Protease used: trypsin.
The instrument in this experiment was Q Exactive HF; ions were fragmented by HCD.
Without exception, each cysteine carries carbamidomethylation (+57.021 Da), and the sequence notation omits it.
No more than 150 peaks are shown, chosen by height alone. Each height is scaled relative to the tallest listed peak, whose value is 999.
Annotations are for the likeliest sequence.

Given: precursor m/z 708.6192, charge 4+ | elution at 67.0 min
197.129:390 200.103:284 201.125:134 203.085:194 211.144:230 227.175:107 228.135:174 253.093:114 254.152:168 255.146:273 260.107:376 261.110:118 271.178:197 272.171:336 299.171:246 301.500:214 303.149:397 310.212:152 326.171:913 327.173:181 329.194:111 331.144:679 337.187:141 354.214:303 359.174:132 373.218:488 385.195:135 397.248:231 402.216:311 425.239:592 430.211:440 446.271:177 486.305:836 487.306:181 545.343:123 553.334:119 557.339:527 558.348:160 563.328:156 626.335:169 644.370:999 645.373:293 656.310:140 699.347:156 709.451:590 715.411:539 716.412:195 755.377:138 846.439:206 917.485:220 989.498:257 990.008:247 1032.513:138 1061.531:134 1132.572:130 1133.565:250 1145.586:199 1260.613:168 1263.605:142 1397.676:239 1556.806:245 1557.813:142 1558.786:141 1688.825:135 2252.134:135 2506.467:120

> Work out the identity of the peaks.
- y2, 272.17
- y3, 373.22
- y4, 486.31
- y5, 557.34
- y6, 644.37
- y7, 715.41
- y8, 846.44
- y9, 917.49
- y10, 1032.51
- y11, 1145.59
- y12, 1260.61
- y13, 1397.68
- y13 2+, 699.35
- y19 2+, 989.50
- b2, 203.09
- b3, 260.11
- b4, 331.14
- b5, 430.21
- b7, 626.34
- b8, 755.38
- y2-NH3, 255.15
- a4, 303.15
- a5, 402.22
- int(VP), 197.13
- int(AGA), 200.10
- int(PL), 211.14
- int(GAV), 228.14
- int(HD), 253.09
- int(AGAV), 299.17
- int(VPL), 310.21
- int(PVE), 326.17
- int(VPVE), 425.24
- b3 13C, 261.11
- int(PVE) 13C, 327.17
- y4 13C, 487.31
- y6 13C, 645.37
- y7 13C, 716.41
- y19 2+ 13C, 990.01

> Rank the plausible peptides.
MAGAVPVEVPLVDGVHDLDAMASAITPR (prob. 0.99)

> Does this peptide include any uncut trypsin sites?
No site was missed.